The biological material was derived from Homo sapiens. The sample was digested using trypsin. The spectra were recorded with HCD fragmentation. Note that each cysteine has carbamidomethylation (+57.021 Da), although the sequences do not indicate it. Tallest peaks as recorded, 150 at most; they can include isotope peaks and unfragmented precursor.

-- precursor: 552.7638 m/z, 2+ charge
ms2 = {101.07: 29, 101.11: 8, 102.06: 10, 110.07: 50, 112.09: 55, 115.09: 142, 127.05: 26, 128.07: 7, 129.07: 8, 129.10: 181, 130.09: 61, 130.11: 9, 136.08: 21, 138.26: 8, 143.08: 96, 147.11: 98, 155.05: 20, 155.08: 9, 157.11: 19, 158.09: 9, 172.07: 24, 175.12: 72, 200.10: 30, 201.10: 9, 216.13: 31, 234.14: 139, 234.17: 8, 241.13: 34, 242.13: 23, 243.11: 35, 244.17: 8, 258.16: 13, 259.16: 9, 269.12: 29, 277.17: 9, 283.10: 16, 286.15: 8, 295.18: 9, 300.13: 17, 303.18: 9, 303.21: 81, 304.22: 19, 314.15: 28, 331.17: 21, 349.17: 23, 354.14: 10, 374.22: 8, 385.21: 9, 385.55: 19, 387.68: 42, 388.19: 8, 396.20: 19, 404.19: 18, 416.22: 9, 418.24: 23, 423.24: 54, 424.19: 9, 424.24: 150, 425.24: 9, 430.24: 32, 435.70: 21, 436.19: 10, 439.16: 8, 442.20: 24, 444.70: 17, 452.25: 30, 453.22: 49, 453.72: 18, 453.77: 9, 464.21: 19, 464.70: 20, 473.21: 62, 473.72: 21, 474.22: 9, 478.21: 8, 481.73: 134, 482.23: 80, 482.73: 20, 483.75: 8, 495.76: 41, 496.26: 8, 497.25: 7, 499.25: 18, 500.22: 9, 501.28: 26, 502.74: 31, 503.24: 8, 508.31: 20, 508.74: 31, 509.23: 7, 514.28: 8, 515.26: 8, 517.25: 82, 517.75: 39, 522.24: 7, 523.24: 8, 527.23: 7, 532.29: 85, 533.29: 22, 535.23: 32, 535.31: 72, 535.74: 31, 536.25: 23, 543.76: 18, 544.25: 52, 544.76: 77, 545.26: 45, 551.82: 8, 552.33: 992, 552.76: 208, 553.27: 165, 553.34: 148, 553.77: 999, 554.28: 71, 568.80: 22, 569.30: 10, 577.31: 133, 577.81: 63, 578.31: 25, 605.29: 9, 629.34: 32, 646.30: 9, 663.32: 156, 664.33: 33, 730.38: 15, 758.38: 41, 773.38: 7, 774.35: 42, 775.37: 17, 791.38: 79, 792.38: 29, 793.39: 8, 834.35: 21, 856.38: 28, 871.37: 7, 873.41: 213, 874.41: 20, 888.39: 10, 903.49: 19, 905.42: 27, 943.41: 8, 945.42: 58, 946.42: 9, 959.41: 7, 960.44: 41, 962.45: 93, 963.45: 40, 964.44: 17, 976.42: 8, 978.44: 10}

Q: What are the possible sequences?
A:
- AAGNQMNDRK: 99%

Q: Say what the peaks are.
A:
  101.07 imm Q
  101.11 imm K
  112.09 imm R-NH3
  115.09 a2
  129.07 internal AG
  129.10 y1-H2O
  130.09 y1-NH3
  130.11 y1-H2O+i
  143.08 b2
  147.11 y1
  172.07 internal GN
  200.10 b3
  243.11 internal NQ
  286.15 a4
  300.13 internal GNQ
  303.21 y2
  304.22 y2+i
  314.15 b4
  387.68 y6-NH3²⁺
  396.20 y6²⁺
  418.24 y3
  442.20 b5
  444.70 y7-NH3²⁺
  453.22 y7²⁺
  453.72 y7²⁺+i
  473.21 y8-NH3²⁺
  473.72 y8-NH3²⁺+i
  474.22 y8-NH3²⁺+2i
  481.73 y8²⁺
  482.23 y8²⁺+i
  482.73 y8²⁺+2i
  508.74 y9-NH3²⁺
  514.28 y4-H2O
  515.26 y4-NH3
  517.25 y9²⁺
  517.75 y9²⁺+i
  532.29 y4
  533.29 y4+i
  543.76 p-H2O²⁺
  544.25 p-NH3²⁺
  552.76 p²⁺
  553.27 p²⁺+i
  646.30 y5-NH3
  663.32 y5
  664.33 y5+i
  773.38 y6-H2O
  774.35 y6-NH3
  791.38 y6
  792.38 y6+i
  793.39 y6+2i
  888.39 y7-NH3
  905.42 y7
  945.42 y8-NH3
  946.42 y8-NH3+i
  962.45 y8
  963.45 y8+i